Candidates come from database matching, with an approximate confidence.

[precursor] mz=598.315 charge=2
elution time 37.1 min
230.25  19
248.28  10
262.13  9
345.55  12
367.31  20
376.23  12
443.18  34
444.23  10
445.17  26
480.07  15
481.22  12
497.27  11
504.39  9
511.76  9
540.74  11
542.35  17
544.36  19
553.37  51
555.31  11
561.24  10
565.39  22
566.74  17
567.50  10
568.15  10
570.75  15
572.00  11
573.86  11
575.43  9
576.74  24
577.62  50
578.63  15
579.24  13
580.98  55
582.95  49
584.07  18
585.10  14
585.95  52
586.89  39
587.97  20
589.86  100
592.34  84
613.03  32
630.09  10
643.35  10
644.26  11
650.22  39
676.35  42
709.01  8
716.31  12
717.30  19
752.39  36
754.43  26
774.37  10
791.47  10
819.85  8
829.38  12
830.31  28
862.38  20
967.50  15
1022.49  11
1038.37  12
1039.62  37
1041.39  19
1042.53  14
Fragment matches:
* 367.31 = b1
* 553.37 = y4
* 643.35 = b3
* 716.31 = y5
* 829.38 = y6
ID: [+229.1629]-HLYFAC[+57.0215]R (confidence 0.85)
PTMs: a TMT 6/10/11-plex tag on the N-terminus and carbamidomethylation on C6 | Chemical formula: C52[13C]4H83N14[15N]O12S | Intensity explained: 7% | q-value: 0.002 | Source protein: Golgi apparatus protein 1 (GLG1, Q92896) | Location: 311-317 | Order not fixed by the main ion series: F4-R7

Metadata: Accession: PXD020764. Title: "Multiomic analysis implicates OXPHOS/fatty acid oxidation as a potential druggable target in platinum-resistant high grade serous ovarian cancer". The sample analysed here came from Homo sapiens. Paired high grade serous ovarian cancer cell lines taken from three patients before and after acquiring platinum resistance were treated with carboplatin (8 and 24 hours) or vehicle, in biological triplicate, and profiled by multiomics to find pathways linked to resistance. These runs are the acetylome of the cell lines, multiplexed as six TMT-10plex groups, each with a pooled bridge channel. Experimental condition: material: cells; health: high grade serous ovarian cancer; extract: acetyl-lysine peptide enrichment (acetylome); multiplexed conditions: cell line pairs (platinum-sensitive and resistant), carboplatin 8 h, 24 h or vehicle, plus bridge channel. Proteins were subjected to digestion with trypsin. Measured on Orbitrap Fusion (CID). MS2 resolution: low (0.5 m/z tolerance).